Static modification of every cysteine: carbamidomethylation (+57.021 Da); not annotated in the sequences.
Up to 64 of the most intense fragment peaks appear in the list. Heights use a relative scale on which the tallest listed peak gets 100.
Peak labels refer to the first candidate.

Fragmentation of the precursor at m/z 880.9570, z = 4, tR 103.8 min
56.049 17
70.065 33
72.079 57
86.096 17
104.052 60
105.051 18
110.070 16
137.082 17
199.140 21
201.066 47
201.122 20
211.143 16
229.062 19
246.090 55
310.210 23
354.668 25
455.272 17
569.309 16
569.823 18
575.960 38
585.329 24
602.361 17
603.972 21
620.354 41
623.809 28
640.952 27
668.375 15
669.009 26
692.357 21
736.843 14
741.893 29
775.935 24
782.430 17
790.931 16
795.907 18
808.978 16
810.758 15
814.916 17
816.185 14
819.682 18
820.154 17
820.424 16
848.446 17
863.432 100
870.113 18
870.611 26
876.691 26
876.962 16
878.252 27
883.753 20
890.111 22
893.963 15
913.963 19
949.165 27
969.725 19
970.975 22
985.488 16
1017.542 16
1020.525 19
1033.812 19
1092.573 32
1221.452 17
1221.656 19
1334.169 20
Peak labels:
* 602.361 = y6+
* 848.446 = y8+ +MD
* 985.488 = y9+ +H
* 814.916 = y16++
* 863.432 = y17++ +P
* 575.960 = y17+++
* 913.963 = y18++ +T
* 970.975 = y19++ +N
* 1020.525 = y20++ +V
* 1334.169 = y25++
* 1092.573 = y31+++
* 819.682 = y31++++
* 246.090 = b2+ +MN
* 790.931 = b14++
* 585.329 = y6-NH3+
* 229.062 = b2-NH3+
* 782.430 = b14-NH3++
* 876.691 = prec-NH3++++
* 201.122 = int. VT
* 211.143 = int. PL
* 70.065 = P immonium
* 72.079 = V immonium
* 86.096 = L/I immonium
* 104.052 = M immonium
* 110.070 = H immonium
Potential peptides:
1. MNPLVSVLHLYDVVNTPGVTADISHMDTGAVVR (confidence 90%)
PTMs: none | Molecular formula: C154H250N42O48S2 | Theoretical neutral mass: 3519.7854 Da | Precursor mass error: +3.8 ppm | Explained intensity: 46% | Cleavages seen: 10 of 32 | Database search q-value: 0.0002 | Source protein: Malate dehydrogenase (L484_016089, W9RYI8) | Position in protein: 72-104 | Precursor neutral mass: 3519.799 Da | Order taken from the database: M1-N2, P3-L8, H9-V13, G18-S24, M26-D27, T28-R33

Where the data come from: The sample was obtained from Morus alba. Sample details: material: suspension culture cells; extract: total protein, phenol extraction, tryptic digest. Peptides were generated by digestion with trypsin. MS instrument: 6550 iFunnel Q-TOF LC/MS | fragmentation: CID.